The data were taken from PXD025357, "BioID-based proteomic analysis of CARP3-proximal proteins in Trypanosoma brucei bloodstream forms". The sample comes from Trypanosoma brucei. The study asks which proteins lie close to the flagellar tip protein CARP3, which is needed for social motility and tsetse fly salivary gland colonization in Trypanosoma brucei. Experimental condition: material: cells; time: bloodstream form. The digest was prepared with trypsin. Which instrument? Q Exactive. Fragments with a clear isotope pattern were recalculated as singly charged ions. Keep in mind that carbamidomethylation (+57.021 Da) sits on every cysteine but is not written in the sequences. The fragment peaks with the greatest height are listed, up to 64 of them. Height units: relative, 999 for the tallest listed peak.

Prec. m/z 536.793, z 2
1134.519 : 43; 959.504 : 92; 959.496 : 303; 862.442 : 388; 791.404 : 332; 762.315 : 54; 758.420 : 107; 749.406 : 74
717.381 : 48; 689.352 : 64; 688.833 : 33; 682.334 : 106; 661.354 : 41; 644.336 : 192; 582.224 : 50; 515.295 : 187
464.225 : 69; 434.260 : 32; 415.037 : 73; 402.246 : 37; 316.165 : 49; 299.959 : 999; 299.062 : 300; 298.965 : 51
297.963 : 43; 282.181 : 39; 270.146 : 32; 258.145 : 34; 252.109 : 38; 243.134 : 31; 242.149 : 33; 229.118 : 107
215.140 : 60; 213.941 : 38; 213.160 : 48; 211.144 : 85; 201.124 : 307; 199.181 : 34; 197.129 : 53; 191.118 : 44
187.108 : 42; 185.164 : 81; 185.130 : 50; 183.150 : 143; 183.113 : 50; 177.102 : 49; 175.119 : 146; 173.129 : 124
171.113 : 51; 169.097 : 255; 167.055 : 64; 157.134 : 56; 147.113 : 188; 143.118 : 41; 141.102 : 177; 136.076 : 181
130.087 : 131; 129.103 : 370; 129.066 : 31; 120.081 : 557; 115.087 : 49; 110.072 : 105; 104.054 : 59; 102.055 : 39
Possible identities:
* LPAFEGVSPR [99%]
Formula: C49H77N13O14
Calculated mass: 1071.5713 Da
Matched intensity: 32%
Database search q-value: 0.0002
Protein match: Replication factor A protein 3 (Tb09.211.3050, Q38DK0)
Organism: Trypanosoma brucei
Neutral mass: 1071.571 Da
Identified fragments: [(102.055, "imm(E)"), (120.081, "imm(F)"), (175.119, "y1"), (183.150, "a2"), (211.144, "b2"), (282.181, "b3"), (316.165, "int. PAF"), (515.295, "y5"), (644.336, "y6"), (791.404, "y7"), (862.442, "y8"), (959.496, "y9")]